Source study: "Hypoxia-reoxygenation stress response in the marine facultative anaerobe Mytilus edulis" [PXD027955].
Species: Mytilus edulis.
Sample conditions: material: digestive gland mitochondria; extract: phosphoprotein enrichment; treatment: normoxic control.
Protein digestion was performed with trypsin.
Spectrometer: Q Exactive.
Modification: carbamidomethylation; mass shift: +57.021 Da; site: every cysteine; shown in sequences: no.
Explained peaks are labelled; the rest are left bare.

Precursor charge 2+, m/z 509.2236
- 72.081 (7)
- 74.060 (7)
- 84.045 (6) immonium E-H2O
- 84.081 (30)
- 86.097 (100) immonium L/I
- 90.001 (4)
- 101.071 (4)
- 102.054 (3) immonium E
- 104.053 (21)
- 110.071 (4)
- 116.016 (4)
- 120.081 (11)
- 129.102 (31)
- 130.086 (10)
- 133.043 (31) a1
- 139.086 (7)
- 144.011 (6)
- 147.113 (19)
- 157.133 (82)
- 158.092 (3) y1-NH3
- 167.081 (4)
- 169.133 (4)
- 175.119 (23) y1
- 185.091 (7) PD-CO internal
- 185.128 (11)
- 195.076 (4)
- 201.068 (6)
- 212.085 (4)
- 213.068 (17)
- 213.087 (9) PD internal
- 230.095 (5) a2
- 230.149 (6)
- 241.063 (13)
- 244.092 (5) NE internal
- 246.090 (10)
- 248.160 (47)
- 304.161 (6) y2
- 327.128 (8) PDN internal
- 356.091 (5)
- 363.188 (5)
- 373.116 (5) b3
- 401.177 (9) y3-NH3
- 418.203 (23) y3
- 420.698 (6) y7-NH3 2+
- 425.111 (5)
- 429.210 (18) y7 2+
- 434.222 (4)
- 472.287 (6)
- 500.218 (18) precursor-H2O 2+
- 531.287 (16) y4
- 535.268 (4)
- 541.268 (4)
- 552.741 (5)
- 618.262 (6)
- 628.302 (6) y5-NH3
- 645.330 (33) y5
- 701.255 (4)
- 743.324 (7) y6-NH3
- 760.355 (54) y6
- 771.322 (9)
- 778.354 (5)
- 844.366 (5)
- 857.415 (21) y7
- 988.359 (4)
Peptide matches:
  CPDNINER (0.99)
Modifications: only the fixed ones
Theoretical neutral mass: 1016.4345 Da
Precursor error: -1.9 ppm
Intensity explained: 49%
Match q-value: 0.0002
Organism: Mytilus edulis